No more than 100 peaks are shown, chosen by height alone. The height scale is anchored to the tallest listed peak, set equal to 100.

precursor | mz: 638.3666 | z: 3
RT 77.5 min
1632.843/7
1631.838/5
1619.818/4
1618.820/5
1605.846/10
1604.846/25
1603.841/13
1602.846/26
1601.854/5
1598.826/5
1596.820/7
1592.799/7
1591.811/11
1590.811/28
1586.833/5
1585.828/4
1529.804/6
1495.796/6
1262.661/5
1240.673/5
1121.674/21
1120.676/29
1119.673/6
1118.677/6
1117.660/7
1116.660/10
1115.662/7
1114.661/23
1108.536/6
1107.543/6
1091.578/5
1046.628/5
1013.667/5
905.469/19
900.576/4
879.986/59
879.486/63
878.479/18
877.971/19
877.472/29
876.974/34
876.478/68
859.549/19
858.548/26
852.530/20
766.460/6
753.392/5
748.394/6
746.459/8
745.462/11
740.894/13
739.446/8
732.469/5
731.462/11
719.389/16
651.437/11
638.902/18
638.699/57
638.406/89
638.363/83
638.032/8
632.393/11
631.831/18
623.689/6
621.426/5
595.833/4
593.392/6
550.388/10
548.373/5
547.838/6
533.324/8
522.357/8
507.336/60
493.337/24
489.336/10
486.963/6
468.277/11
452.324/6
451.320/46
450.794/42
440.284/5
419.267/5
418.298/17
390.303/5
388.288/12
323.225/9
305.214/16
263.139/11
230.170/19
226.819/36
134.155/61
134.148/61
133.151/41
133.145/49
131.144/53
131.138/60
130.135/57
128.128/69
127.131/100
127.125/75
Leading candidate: (tmtpro)-LFGTVTTTDISK(tmtpro), carrying a sodium ion in place of a proton (+21.982 Da) at an undetermined site [about even, 40%]
Observed mass: 1912.078 Da
Ion assignments:
mz,ion
451.320,y(1)
651.437,y(3)
595.833,y(8)++
1495.796,y(11)
418.298,b(1)
1262.661,b(9)
390.303,a(1)
638.363,precursor+++
305.214,tag ion
127.125,reporter ion
127.131,reporter ion
128.128,reporter ion
130.135,reporter ion
131.138,reporter ion
131.144,reporter ion
133.145,reporter ion
133.151,reporter ion
134.148,reporter ion
134.155,reporter ion
452.324,y(1) isotope
638.699,precursor+++ isotope

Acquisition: The digest was prepared with trypsin. For these measurements the instrument was Orbitrap Fusion Lumos.